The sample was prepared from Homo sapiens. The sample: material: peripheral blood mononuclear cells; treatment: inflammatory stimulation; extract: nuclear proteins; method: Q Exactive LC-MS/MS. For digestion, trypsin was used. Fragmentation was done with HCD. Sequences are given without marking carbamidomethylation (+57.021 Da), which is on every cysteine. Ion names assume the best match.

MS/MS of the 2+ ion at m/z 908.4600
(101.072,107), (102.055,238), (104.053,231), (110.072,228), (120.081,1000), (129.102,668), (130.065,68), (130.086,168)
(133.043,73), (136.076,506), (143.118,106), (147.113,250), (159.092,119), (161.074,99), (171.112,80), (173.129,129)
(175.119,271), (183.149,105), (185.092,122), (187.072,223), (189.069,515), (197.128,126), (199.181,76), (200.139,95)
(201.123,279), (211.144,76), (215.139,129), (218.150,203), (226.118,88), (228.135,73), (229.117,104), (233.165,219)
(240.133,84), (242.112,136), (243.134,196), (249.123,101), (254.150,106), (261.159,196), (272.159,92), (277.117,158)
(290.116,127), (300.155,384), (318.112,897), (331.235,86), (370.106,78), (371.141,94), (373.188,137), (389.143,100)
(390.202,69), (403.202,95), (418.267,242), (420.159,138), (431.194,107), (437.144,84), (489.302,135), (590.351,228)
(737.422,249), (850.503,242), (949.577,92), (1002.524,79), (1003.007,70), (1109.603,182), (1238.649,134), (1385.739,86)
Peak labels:
147.113	y1
218.150	y2
331.235	y3
418.267	y4
489.302	y5
590.351	y6
737.422	y7
850.503	y8
949.577	y9
1109.603	y10
1238.649	y11
189.069	b2
318.112	b3
431.194	b4
129.102	y1-H2O
130.086	y1-NH3
200.139	y2-H2O
201.123	y2-NH3
161.074	a2
290.116	a3
403.202	a4
187.072	int GE
215.139	int EL-CO
233.165	int LF-CO
243.134	int EL
249.123	int FT
254.150	int ASL-H2O
261.159	int LF
272.159	int ASL
277.117	int FE
300.155	int GEL
373.188	int CVL
390.202	int ELF
102.055	immonium E
104.053	immonium M
120.081	immonium F
133.043	immonium C(cam)
Putative peptide: MGELFECVLFTASLAK, 85% or MGQ[Deamidated]LFECVLFTASLAK, 5%
Different peptides fit this precursor.
PTMs: only the fixed ones; Molecular formula: C82H130N18O24S2; Monoisotopic mass: 1814.8947 Da; Cleavages seen: 14 of 15